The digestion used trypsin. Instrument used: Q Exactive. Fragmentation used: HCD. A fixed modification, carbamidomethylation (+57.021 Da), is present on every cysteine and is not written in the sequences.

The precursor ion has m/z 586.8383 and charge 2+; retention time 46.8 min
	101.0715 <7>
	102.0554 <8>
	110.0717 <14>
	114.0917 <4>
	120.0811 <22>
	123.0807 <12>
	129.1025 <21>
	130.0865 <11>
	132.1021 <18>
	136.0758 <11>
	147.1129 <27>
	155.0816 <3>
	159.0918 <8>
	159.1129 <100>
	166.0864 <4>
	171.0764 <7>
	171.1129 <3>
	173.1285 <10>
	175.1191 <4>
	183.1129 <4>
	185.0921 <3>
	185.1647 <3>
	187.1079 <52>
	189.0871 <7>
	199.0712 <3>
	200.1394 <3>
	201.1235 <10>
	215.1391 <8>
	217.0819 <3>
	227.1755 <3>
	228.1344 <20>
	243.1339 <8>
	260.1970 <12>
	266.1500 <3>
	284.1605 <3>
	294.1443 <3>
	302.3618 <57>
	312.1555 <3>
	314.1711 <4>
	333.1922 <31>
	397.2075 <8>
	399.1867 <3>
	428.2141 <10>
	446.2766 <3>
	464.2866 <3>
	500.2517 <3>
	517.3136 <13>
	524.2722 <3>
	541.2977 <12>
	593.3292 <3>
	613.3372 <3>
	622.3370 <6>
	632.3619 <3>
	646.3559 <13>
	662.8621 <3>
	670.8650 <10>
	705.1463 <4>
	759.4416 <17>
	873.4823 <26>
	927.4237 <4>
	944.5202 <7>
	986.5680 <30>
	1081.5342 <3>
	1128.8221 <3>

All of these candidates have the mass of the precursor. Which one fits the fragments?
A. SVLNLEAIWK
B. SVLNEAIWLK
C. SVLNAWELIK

SVLNLEAIWK, choice A. The b and y ion matches total 9 for A, 7 for B and 6 for C.

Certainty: very high, 99%
Explained peaks: {"imm E": 102.06, "y1-H2O": 129.10, "y1-NH3": 130.09, "y1": 147.11, "imm W": 159.09, "a2": 159.11, "b2": 187.11, "int(LN-CO)": 200.14, "int(LE-CO)": 215.14, "int(LN)": 228.13, "int(LE)": 243.13, "int(LEA)": 314.17, "y2": 333.19, "b4-NH3": 397.21, "int(NLEA)": 428.21, "y3": 446.28, "int(EAIW)": 500.25, "y4": 517.31, "y5": 646.36, "y6": 759.44, "y7": 873.48, "y8": 986.57}